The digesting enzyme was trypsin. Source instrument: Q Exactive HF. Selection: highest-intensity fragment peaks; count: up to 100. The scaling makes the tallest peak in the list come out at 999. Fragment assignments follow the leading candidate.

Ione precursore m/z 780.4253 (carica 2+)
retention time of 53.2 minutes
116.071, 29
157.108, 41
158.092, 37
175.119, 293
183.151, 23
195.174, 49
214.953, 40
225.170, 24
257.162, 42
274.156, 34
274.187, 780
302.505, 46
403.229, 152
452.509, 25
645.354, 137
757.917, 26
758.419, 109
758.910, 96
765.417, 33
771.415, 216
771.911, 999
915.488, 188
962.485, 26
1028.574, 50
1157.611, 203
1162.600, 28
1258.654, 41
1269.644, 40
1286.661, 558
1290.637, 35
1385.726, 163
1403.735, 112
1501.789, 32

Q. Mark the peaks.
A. 175.119 is y1; 274.187 is y2; 403.229 is y3; 645.354 is y5; 962.485 is y8; 1162.600 is y10; 1290.637 is y11; 1403.735 is y12; 915.488 is b8; 1028.574 is b9; 1157.611 is b10; 1286.661 is b11; 1385.726 is b12; 157.108 is y1-H2O; 158.092 is y1-NH3; 257.162 is y2-NH3; 1269.644 is b11-NH3; 771.415 is p-H2O++; 771.911 is p-NH3++

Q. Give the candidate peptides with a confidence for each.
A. RLQSLTSELEEVR
Estimated probability: 99%
Runners-up: none found

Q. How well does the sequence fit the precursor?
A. Expected m/z 780.4230; deviation +2.9 ppm.

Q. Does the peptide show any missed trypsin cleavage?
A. Yes; the enzyme missed 1, after R1.

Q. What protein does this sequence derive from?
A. Paramyosin (100114679, A0A7M7H8N9), residues 606 to 618.

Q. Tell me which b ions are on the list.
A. b8, b9, b10, b11 and b12.